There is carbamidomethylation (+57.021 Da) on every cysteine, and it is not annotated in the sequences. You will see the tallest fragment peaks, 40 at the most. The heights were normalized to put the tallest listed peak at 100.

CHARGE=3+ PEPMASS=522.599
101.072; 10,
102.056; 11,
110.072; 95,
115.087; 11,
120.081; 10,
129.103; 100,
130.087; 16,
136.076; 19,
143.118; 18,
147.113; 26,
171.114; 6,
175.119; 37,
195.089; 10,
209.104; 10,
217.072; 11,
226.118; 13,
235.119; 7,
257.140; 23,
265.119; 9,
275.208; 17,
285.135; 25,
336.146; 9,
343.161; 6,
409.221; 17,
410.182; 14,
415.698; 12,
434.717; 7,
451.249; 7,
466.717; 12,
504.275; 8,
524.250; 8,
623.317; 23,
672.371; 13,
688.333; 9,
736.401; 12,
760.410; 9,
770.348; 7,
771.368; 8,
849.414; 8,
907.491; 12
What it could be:
* SGDKHAPHIVDAYR - fairly high, 90%
Mods: none
Elemental formula: C68H104N22O21
Monoisotopic mass: 1564.7746 Da
Backbone bonds with an ion: 5 of 13
From protein: Nuclear pore protein (NCU01702, Q7RVQ2)
Species: Neurospora crassa
Residues the ladder does not order: S1-H8, A12-Y13
Fragment matches: y(1) 175.12, y(3) 409.22, y(4) 524.25, y(5) 623.32, y(6) 736.40, b(8)++ 415.70, imm H 110.07, imm Y 136.08

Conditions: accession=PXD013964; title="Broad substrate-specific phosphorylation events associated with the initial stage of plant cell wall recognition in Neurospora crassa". The sample originates from Neurospora crassa. Experimental condition: strain: FGSC 2489; genotype: wild type; medium: Vogel's salts, pre-grown on 2% sucrose; treatment: D-galacturonic acid + L-rhamnose; dose: 1 mM each; time: 2 minute. Enzyme used for proteolysis: trypsin. Source instrument: Q Exactive.